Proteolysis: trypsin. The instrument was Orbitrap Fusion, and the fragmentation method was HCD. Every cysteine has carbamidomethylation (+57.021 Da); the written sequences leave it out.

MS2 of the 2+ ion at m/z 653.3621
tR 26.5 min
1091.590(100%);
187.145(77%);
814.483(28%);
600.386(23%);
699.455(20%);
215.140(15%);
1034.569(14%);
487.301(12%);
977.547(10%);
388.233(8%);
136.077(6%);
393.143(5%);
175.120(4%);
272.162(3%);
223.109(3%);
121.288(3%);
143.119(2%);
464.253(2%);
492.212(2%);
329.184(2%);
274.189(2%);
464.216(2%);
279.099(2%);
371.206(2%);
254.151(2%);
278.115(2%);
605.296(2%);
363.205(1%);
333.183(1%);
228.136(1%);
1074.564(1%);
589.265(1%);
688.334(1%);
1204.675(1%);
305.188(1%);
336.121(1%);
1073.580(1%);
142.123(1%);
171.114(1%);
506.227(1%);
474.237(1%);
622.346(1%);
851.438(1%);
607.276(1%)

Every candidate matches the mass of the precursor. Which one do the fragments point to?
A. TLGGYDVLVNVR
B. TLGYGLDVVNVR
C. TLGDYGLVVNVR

Candidate A: TLGGYDVLVNVR. Totals of matched b and y ions: 15 for A, 10 for B and 11 for C.

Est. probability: 99%
Explained peaks:
* 175.120 = y1+ +R
* 274.189 = y2+ +V
* 388.233 = y3+ +N
* 487.301 = y4+ +V
* 600.386 = y5+ +L
* 699.455 = y6+ +V
* 814.483 = y7+ +D
* 977.547 = y8+ +Y
* 1034.569 = y9+ +G
* 1091.590 = y10+ +G
* 1204.675 = y11+ +L
* 215.140 = b2+ +TL
* 272.162 = b3+ +G
* 329.184 = b4+ +G
* 607.276 = b6+ +YD
* 371.206 = y3-NH3+
* 1073.580 = y10-H2O+
* 1074.564 = y10-NH3+
* 254.151 = b3-H2O+
* 474.237 = b5-H2O+
* 589.265 = b6-H2O+
* 688.334 = b7-H2O+
* 187.145 = a2+
* 143.119 = int(LG-CO)
* 171.114 = int(LG)
* 228.136 = int(LGG)
* 278.115 = int(GGY)
* 279.099 = int(YD)
* 336.121 = int(GYD)
* 393.143 = int(GGYD)
* 136.077 = immonium Y